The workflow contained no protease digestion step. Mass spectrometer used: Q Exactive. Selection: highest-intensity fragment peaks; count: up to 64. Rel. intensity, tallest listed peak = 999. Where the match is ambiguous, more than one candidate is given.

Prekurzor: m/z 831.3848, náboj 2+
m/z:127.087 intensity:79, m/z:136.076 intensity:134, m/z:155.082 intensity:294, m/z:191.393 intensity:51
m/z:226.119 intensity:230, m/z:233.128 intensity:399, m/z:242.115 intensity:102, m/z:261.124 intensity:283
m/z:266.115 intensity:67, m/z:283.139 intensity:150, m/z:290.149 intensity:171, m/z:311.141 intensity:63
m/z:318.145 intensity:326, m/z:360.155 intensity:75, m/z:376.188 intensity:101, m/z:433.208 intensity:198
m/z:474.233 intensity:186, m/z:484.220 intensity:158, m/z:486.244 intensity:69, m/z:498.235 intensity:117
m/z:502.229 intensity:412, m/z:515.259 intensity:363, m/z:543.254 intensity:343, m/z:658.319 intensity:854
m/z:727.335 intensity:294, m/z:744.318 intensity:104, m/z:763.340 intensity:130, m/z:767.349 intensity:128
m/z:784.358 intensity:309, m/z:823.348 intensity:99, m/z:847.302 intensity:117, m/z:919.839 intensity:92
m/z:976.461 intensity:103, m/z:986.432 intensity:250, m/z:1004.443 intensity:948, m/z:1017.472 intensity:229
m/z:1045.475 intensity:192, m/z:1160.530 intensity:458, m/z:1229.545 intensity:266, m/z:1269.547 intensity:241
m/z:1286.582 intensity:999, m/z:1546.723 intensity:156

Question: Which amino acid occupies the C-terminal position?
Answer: That is proline (P).

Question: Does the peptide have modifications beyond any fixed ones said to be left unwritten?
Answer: No reportable modification.

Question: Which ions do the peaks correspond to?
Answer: 376.188: y3+ +PYP, 433.208: y4+ +G, 658.319: y6+ +PQ, 1160.530: y11+, 155.082: b2+ +GP, 242.115: b3+ +S, 502.229: b5+ +PY, 727.335: b7+ +PQ, 784.358: b8+ +G, 1004.443: b10+ +GY, 1229.545: b12+ +PQ, 1286.582: b13+ +G, 1546.723: b15+ +PY, 261.124: y2-H2O+, 484.220: b5-H2O+, 767.349: b8-NH3+, 986.432: b10-H2O+, 1269.547: b13-NH3+, 127.087: a2+, 474.233: a5+, 226.119: int. PQ, 283.139: int. PQG, 318.145: int. GYP, 543.254: int. PYPQG, 136.076: Y immonium

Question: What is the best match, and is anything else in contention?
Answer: GPSPYPQGGYPQGPYP
Probability: 0.99

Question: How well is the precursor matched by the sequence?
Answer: The error is +1.7 ppm relative to the theoretical m/z of 831.3834.

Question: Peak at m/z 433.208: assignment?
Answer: The m/z 433.208 peak is y4+, meaning the last 4 residues (GPYP), charge 1+.